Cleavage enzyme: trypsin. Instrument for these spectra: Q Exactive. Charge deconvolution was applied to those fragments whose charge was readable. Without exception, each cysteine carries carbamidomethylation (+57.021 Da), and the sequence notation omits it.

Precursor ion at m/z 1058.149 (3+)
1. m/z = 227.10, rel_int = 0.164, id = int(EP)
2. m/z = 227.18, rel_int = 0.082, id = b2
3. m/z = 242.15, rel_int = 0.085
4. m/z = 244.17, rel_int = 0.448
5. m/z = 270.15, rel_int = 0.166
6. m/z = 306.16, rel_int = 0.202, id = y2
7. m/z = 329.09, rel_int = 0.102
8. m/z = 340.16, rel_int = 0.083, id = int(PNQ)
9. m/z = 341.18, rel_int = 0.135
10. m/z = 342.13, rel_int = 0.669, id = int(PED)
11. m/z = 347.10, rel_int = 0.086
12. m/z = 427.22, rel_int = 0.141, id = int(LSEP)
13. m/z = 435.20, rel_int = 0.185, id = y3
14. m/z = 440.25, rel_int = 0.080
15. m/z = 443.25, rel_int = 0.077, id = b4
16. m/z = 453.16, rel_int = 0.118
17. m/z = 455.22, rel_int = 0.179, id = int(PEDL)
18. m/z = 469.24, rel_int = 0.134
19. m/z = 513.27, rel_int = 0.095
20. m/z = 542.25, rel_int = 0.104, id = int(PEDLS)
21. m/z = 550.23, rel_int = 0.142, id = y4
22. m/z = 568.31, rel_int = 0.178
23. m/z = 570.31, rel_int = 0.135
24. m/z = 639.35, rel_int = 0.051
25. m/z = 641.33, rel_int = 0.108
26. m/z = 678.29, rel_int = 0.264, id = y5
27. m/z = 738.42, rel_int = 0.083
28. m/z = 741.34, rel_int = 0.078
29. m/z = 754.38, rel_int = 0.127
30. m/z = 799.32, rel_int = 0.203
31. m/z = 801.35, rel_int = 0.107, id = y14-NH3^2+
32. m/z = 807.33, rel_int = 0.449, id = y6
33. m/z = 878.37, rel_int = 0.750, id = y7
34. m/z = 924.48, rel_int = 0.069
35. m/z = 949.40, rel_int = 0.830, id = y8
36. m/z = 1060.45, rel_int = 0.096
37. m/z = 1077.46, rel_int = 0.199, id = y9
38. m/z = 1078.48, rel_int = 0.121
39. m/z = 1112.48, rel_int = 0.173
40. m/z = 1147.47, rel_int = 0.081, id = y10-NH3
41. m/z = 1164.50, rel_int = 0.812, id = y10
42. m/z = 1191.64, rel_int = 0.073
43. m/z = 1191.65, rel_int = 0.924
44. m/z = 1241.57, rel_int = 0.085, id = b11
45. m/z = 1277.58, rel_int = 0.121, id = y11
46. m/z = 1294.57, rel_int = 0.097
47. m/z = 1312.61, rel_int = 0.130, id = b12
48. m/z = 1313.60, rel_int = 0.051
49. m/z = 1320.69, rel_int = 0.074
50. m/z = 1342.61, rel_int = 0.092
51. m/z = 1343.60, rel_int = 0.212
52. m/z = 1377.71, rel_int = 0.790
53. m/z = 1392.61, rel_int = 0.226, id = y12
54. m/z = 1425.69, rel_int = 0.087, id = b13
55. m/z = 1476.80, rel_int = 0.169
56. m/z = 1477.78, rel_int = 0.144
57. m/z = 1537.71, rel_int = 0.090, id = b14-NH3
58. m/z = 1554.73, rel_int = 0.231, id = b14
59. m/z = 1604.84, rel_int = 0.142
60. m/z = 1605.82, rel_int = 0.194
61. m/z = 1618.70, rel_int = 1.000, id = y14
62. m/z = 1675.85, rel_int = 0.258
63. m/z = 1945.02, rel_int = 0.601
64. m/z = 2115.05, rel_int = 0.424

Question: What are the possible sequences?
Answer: LLSEPNQTENDALEPEDLSQAAEQDEMR
Estimated confidence: 99%

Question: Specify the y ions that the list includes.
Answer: y2, y3, y4, y5, y6, y7, y8, y9, y10, y11, y12 and y14.

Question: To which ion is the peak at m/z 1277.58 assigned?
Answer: m/z 1277.58 corresponds to y11, i.e. the last 11 residues (LSQAAEQDEMR), charge 1+.

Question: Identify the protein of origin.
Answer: Somatostatin (SST, P61278), residues 56 to 83.

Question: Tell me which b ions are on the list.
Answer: b2, b4, b11, b12, b13 and b14.